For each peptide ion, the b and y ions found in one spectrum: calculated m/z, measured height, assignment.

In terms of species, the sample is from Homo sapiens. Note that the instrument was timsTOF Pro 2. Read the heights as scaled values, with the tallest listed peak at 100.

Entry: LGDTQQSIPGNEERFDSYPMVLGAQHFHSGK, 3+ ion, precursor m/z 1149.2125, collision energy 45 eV
643.305[48] b6+;
656.335[58] y12++;
704.861[75] y13++;
712.353[66] y6+;
730.337[37] b7+;
840.411[40] y7+;
843.421[82] b8+;
968.470[52] y9+;
1019.461[59] b18++;
1039.007[55] y18++;
1081.554[17] y10+;
1180.622[44] y11+;
1253.582[29] y22++;
1268.095[100] b23++;
1302.108[55] y23++;
1303.613[60] b24++;
1408.715[45] y13+

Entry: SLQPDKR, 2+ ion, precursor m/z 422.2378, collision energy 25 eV
303.214[50] y2+;
329.182[79] b3+;
418.241[45] y3+;
515.294[100] y4+;
643.352[71] y5+

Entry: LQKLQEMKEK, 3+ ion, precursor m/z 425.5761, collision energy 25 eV
370.245[50] b3+;
404.250[58] y3+;
453.242[91] y7++;
517.289[75] y8++;
535.291[62] y4+;
564.808[100] b9++;
581.318[61] y9++;
611.388[40] b5+;
664.333[26] y5+;
740.430[44] b6+;
792.392[26] y6+;
905.476[35] y7+

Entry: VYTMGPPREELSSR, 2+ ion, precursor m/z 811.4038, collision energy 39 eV
263.139[76] b2+;
364.187[51] b3+;
462.267[86] y4+;
495.227[76] b4+;
552.249[68] b5+;
591.310[100] y5+;
720.352[84] y6+;
1031.498[43] b9+;
1160.541[57] b10+;
1447.689[30] b13+

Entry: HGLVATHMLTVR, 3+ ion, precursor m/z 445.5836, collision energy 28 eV
290.166[39] b6++;
308.172[42] b3+;
375.235[54] y3+;
407.240[26] b4+;
424.216[88] b8++;
478.277[63] b5+;
488.319[100] y4+;
579.325[41] b6+;
619.360[50] y5+;
756.419[35] y6+;
928.503[8] y8+

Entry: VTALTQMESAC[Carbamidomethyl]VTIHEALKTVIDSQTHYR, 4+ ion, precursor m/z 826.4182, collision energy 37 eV
272.160[34] b3+;
385.245[34] b4+;
475.241[36] y3+;
486.292[52] b5+;
576.289[37] y4+;
610.307[42] y10++;
614.351[61] b6+;
674.354[46] y11++;
704.347[46] y5+;
745.391[13] b7+;
791.379[87] y6+;
821.900[75] b15++;
830.936[25] y14++;
874.434[30] b8+;
899.466[39] y15++;
906.406[74] y7+;
956.008[37] y16++;
961.466[17] b9+;
1006.532[58] y17++;
1019.490[76] y8+;
1056.066[18] y18++;
1118.559[7] y9+;
1136.081[100] y19++;
1171.600[7] y20++;
1215.116[65] y21++;
1219.607[14] y10+;
1279.637[28] y22++;
1345.157[43] y23++;
1347.702[26] y11+

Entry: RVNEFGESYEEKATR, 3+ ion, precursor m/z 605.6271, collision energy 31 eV
347.204[27] y3+;
352.180[41] b6++;
367.196[41] y6++;
448.727[75] y7++;
475.299[50] y4+;
492.243[40] y8++;
499.262[17] b4+;
585.275[54] y10++;
604.341[66] y5+;
606.270[41] b10++;
646.331[30] b5+;
703.352[70] b6+;
733.384[100] y6+;
770.357[22] b13++;
832.395[43] b7+;
896.447[39] y7+;
919.427[65] b8+;
983.479[23] y8+;
1082.490[20] b9+;
1112.522[20] y9+;
1169.543[24] y10+;
1211.533[9] b10+

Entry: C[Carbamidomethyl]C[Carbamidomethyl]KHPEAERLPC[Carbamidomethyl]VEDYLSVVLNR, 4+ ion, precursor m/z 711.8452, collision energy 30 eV
321.069[41] b2+;
400.753[73] y7++;
402.246[45] y3+;
449.164[23] b3+;
501.314[68] y4+;
586.222[46] b4+;
600.383[37] y5+;
687.415[100] y6+;
769.837[48] b12++;
800.499[72] y7+;
819.371[30] b13++;
883.892[40] b14++;
941.406[47] b15++;
963.562[35] y8+;
1022.937[74] b16++;
1078.589[53] y9+;
1079.479[64] b17++;
1081.549[32] y18++;
1122.995[29] b18++;
1172.530[64] b19++

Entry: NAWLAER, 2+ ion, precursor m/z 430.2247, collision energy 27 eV
304.162[11] y2+;
372.167[14] b3+;
375.199[30] y3+;
488.283[100] y4+;
674.362[34] y5+;
745.399[11] y6+

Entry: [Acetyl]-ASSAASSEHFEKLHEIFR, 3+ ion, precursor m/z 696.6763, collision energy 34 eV
288.119[29] b3+;
322.187[12] y2+;
430.193[40] b5+;
435.271[13] y3+;
471.780[11] y7++;
517.225[6] b6+;
536.301[41] y8++;
564.314[34] y4+;
701.373[6] y5+;
742.886[63] y11++;
786.402[37] y12++;
814.457[25] y6+;
827.379[29] b15++;
829.918[59] y13++;
865.436[67] y14++;
900.955[61] y15++;
944.471[100] y16++;
1071.595[30] y8+;
1218.663[34] y9+;
1355.722[5] y10+